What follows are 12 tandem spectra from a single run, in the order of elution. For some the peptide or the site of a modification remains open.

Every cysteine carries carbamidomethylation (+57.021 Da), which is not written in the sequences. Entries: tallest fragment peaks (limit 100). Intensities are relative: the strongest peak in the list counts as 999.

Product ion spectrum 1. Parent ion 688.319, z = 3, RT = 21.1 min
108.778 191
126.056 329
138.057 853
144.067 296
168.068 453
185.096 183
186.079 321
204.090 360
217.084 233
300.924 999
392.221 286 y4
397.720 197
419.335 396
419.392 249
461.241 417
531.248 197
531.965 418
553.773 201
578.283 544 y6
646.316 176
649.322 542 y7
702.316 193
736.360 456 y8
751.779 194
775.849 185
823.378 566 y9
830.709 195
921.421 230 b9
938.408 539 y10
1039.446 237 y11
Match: VTDKTDSSSTTDSSAADSSAK isolated at M+2 (0.90)
Molecular formula: C79H133N23O41
Backbone bonds with an ion: 8 of 20
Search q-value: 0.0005

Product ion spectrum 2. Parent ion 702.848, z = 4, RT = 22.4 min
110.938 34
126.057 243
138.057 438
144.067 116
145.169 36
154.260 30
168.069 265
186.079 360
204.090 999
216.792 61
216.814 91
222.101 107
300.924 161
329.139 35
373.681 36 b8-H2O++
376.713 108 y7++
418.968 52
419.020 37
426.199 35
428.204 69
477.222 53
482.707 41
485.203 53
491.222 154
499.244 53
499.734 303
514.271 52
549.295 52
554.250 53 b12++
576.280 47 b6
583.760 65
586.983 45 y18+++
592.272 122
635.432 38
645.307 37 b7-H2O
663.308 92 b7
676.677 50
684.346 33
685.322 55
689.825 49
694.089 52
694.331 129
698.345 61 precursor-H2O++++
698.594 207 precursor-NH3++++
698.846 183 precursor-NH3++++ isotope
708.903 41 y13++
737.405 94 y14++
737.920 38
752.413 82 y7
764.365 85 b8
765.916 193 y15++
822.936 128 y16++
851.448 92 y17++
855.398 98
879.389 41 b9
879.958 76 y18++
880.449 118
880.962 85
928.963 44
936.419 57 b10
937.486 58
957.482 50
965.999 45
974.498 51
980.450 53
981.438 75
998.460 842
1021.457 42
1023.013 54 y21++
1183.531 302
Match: RASSSSSTN(+0.98)GNGGNGGGRPPKEPATNPPR (0.80); alternatively RASSSSSTNGN(+0.98)GGNGGGRPPKEPATNPPR (0.05)

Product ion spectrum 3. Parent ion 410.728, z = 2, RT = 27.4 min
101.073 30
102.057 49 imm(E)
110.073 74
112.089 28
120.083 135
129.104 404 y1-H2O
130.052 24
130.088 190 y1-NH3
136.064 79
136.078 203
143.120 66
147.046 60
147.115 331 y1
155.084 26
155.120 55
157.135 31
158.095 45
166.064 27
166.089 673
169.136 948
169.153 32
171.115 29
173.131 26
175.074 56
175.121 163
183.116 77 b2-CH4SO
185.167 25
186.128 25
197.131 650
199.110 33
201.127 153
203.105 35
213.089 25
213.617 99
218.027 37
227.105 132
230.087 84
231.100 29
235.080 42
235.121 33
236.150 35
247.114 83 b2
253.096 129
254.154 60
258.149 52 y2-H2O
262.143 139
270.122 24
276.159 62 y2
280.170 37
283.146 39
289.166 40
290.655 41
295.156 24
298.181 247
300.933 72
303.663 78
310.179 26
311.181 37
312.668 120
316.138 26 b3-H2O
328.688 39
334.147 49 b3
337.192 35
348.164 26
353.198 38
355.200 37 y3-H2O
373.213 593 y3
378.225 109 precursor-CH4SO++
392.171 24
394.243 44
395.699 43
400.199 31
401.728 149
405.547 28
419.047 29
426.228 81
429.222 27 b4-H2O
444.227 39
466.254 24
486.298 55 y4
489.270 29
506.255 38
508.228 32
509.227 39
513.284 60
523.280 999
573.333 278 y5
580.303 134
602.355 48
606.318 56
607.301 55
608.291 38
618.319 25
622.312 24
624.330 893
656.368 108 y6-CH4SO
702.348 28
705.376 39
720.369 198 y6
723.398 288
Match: VM(+15.99)SLPEK isolated at M+1 (0.99)
Molecular formula: C35H62N8O12S
Backbone bonds with an ion: 6 of 6
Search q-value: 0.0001

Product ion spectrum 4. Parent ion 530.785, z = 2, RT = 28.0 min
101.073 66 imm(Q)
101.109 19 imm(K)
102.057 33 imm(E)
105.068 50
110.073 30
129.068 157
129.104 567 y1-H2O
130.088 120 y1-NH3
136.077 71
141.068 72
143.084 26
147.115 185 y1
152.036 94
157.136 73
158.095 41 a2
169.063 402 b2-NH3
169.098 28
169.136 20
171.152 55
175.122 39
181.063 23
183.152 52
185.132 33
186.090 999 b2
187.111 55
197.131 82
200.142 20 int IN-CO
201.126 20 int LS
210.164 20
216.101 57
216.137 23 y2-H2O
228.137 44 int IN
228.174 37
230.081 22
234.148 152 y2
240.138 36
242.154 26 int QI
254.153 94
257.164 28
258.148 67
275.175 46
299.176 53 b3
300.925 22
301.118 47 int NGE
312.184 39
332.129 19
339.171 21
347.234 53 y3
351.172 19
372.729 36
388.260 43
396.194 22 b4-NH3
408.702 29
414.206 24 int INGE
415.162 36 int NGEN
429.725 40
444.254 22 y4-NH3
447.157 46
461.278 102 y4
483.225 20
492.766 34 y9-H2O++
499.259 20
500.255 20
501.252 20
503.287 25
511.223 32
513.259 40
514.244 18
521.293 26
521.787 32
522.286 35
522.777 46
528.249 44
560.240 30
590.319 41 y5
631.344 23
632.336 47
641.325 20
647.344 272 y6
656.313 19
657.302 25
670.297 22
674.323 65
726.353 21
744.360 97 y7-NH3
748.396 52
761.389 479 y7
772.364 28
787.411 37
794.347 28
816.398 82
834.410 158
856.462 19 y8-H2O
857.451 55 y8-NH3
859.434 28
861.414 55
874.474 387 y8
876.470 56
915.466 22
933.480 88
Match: GQINGENLSK isolated at M+1 (0.99)
Molecular formula: C43H74N14O17
Backbone bonds with an ion: 8 of 9
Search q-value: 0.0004

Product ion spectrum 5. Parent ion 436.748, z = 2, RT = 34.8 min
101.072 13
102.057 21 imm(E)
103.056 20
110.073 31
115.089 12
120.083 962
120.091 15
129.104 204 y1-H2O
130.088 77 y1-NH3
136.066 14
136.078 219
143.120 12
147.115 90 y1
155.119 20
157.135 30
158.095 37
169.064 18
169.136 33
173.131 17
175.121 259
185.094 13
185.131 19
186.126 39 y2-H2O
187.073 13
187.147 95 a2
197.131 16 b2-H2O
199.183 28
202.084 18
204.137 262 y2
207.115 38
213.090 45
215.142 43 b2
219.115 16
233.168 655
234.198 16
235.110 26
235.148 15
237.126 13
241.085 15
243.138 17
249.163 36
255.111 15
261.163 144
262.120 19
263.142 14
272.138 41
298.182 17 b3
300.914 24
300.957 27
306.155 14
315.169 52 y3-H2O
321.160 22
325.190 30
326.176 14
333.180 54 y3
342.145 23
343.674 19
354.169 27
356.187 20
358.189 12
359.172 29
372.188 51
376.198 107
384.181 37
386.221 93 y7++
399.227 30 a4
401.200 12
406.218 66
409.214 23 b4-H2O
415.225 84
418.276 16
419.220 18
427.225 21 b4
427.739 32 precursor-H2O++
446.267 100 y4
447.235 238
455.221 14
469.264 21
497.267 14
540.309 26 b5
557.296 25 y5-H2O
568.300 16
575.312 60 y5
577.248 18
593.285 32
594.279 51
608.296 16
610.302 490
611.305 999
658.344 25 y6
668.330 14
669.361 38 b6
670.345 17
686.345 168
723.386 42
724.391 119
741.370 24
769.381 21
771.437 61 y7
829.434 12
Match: TLT(-18.01)ELEGK (0.85)
Molecular formula: C38H65N9O14
Backbone bonds with an ion: 7 of 7
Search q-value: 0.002

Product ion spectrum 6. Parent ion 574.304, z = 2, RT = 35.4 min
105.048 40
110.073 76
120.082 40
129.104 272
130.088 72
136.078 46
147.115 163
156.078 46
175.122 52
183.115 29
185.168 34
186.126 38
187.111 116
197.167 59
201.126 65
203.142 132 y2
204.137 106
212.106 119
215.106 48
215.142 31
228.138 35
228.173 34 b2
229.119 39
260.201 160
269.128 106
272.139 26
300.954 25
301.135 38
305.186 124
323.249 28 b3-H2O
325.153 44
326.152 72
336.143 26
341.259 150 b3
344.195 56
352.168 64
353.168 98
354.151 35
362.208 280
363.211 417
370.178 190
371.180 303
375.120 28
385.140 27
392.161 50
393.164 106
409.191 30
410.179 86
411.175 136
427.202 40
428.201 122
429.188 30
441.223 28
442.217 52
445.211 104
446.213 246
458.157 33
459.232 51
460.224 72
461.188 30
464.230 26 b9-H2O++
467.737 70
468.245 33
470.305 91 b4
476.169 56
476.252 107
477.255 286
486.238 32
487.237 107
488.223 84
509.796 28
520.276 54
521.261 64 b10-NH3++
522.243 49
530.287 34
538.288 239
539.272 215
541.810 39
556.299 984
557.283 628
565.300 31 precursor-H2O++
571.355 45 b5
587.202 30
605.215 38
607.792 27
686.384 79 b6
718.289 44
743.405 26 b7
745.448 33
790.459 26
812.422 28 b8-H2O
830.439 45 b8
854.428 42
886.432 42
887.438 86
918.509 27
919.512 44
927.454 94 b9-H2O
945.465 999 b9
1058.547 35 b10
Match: KVIETN(+0.98)GSDLA (0.99)
Molecular formula: C48H82N12O20
Backbone bonds with an ion: 9 of 10
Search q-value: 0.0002

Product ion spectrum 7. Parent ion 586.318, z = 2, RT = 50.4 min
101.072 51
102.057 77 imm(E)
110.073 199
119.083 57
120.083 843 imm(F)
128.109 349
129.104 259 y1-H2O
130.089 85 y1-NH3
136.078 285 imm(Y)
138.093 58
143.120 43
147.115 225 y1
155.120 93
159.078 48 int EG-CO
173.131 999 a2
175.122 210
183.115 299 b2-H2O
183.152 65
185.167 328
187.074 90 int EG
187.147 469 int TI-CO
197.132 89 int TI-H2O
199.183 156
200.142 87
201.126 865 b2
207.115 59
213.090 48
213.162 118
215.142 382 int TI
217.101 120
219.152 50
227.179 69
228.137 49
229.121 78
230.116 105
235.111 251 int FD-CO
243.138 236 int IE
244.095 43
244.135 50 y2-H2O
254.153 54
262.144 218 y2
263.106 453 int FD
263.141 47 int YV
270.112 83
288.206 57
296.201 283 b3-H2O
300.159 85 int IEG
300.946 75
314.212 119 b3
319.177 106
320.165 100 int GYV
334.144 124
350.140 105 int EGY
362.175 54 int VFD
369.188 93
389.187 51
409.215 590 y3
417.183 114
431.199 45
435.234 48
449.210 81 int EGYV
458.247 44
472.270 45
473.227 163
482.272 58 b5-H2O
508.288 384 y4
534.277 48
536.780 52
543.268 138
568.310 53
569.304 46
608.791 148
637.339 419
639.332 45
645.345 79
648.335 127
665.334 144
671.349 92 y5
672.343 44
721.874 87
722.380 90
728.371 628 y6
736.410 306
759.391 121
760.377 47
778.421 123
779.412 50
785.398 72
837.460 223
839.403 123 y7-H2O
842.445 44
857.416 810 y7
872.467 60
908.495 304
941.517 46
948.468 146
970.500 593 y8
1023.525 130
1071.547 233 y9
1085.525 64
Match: VTIEGYVFDK isolated at M+1 (0.99)
Molecular formula: C55H83N11O17
Backbone bonds with an ion: 9 of 9
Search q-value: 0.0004

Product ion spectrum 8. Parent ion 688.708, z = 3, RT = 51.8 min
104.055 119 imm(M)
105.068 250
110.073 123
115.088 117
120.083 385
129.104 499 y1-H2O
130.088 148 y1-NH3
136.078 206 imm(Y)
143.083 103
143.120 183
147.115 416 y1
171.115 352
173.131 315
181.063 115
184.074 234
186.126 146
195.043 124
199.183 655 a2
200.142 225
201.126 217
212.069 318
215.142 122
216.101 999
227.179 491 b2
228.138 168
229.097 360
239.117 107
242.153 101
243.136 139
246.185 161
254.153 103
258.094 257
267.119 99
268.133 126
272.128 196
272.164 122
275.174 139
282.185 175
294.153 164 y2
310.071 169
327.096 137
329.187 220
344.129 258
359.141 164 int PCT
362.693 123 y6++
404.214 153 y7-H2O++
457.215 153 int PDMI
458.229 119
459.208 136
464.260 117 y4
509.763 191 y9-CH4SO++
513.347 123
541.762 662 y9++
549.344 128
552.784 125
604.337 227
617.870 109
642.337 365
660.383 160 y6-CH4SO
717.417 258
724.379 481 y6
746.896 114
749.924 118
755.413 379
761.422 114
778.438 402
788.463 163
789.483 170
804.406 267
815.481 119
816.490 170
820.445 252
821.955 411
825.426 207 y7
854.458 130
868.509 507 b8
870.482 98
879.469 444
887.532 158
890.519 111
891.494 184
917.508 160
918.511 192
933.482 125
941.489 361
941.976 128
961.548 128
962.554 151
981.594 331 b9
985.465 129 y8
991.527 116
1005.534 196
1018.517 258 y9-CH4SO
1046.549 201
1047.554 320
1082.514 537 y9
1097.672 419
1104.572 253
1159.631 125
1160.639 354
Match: LLIGKPDMIPCTPYGIM(+15.99)K isolated at M+1 (0.99)
Molecular formula: C93H155N21O25S3
Backbone bonds with an ion: 9 of 17
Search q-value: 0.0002

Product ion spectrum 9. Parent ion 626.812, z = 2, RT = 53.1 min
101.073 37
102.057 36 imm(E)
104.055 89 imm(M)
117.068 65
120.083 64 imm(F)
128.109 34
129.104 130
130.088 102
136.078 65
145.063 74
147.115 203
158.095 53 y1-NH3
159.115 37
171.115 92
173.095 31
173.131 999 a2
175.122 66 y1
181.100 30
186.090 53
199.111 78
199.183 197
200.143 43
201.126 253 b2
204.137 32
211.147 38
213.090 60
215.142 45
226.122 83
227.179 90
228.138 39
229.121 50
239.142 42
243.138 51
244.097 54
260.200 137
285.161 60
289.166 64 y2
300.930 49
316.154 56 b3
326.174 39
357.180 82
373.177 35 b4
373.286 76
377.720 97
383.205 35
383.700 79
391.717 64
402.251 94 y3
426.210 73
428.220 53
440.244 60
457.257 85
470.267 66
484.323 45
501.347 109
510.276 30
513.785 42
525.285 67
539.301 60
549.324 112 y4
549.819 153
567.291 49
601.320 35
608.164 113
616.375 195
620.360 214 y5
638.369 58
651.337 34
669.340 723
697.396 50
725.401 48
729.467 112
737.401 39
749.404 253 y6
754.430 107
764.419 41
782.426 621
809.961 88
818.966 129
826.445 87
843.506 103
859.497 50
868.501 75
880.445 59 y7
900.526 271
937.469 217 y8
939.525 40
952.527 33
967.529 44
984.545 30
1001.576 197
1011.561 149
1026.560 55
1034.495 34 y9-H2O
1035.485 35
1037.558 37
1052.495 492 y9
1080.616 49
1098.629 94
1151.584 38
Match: SIDGMEAFLNR (0.99)
Molecular formula: C53H85N15O18S
Backbone bonds with an ion: 9 of 10
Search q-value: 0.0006
Peptide ends: one end was not made by the enzyme

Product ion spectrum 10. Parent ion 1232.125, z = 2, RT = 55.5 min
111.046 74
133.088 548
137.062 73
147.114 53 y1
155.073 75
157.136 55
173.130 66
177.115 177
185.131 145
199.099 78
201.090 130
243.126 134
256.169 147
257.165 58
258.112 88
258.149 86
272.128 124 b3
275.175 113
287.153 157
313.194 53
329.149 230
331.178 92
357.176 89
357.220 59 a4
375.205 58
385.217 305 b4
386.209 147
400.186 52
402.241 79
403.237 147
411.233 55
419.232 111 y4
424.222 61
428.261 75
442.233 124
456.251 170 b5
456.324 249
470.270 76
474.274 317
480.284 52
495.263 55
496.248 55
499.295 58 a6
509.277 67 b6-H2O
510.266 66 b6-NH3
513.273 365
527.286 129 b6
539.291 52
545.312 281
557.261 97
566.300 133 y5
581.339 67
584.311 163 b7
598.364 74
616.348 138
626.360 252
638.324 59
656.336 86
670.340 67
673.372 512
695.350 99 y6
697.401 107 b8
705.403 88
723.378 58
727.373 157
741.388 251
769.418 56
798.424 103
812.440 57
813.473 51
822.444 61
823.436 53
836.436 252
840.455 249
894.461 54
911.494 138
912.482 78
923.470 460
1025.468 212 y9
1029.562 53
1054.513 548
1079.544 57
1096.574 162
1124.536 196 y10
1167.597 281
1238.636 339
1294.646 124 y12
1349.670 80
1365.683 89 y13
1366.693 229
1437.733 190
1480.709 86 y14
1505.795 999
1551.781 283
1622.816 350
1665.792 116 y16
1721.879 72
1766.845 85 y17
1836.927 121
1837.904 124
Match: N(+0.98)GVLAAGLTGQDAGIVTNDEFSNAK (0.90)
Molecular formula: C104H167N29O40
Backbone bonds with an ion: 16 of 24

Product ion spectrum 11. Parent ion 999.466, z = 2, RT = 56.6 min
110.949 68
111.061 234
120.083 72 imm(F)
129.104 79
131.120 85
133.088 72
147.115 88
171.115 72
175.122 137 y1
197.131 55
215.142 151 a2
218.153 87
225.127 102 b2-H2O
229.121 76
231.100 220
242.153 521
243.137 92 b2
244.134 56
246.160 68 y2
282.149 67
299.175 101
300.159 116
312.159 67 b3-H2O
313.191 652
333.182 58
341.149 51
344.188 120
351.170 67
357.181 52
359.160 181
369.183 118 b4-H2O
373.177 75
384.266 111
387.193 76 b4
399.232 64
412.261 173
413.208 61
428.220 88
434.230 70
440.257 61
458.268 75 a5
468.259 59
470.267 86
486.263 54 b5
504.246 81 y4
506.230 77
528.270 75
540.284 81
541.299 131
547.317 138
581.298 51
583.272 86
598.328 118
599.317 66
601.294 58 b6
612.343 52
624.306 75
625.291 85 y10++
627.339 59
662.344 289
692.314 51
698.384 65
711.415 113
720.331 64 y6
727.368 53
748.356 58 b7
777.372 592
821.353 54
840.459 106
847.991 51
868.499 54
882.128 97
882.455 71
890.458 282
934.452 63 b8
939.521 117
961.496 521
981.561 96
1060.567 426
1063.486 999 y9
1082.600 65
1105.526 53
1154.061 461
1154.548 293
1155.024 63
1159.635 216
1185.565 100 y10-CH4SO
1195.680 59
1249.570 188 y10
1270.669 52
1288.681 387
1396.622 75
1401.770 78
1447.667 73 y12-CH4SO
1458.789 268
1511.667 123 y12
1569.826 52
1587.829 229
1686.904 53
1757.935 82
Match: EISGVDFWPVM(+15.99)TDEEAR isolated at M+1 (0.98)
Molecular formula: C87H129N21O31S
Backbone bonds with an ion: 10 of 16
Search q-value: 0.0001

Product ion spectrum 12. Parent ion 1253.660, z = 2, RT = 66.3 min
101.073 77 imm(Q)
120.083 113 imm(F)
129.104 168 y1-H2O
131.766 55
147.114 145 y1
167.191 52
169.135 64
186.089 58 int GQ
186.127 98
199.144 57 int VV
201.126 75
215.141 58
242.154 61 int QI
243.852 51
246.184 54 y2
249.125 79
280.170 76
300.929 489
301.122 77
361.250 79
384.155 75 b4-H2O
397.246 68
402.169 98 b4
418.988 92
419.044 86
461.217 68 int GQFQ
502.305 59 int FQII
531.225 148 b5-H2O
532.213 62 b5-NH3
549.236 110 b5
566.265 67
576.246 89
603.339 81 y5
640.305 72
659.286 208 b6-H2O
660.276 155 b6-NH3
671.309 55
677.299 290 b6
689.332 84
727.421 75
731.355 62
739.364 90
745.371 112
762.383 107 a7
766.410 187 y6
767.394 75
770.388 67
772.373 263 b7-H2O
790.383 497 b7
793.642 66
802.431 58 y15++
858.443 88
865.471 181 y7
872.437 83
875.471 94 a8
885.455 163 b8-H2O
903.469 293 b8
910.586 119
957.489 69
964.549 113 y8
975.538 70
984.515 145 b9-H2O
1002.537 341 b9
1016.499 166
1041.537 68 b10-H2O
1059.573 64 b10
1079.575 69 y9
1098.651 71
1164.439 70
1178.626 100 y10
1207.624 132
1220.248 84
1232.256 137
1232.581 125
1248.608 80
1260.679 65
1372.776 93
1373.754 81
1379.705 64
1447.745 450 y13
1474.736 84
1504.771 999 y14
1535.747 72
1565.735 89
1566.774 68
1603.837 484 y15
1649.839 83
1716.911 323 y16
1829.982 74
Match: TN(+0.98)GQFQIIVGPGDVDVVYDELVK (0.95)
Molecular formula: C113H176N26O38
Backbone bonds with an ion: 15 of 22
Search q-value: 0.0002

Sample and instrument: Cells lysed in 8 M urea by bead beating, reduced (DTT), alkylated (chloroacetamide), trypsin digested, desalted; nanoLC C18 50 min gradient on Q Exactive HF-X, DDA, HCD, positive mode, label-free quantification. Protein digestion was performed with trypsin. Measured on Q Exactive HF-X (HCD).